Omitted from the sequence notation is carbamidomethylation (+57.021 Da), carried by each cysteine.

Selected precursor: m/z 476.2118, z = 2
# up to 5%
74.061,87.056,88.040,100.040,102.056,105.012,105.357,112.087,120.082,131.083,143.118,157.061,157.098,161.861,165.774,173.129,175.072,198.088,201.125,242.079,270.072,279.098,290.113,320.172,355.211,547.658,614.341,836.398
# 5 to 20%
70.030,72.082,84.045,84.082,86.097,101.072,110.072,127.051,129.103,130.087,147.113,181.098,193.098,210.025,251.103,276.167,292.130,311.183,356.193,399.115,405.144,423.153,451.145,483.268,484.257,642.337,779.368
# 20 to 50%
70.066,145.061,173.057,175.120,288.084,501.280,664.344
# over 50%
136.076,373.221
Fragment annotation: 175.12 y1, 276.17 y2, 373.22 y3, 501.28 y4, 664.34 y5, 779.37 y6, 836.40 y7, 173.06 b2, 288.08 b3, 451.15 b4, 355.21 y3-18, 356.19 y3-17, 483.27 y4-18, 484.26 y4-17, 270.07 b3-18, 88.04 a1, 145.06 a2, 423.15 a4, 251.10 DY-28 internal, 279.10 DY internal, 292.13 YQ internal, 70.07 imm. P, 74.06 imm. T, 84.05 imm. Q-17, 101.07 imm. Q, 112.09 imm. R-17, 136.08 imm. Y
Potential peptides:
- N[+0.9840]GDYQPTR (0.99)
Formula: C39H58N12O16
Error: -0.3 ppm
Intensity explained: 69%
Protein match: VWFA domain-containing protein (FUG_LOCUS257754, A0A2H3FTM6)
Species: Gibberella zeae

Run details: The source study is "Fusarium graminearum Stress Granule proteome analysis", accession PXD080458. The analysed material came from Fusarium graminearum. The sample: extract: stress granule-enriched fraction. Digest: trypsin. Instrument for these spectra: Q Exactive.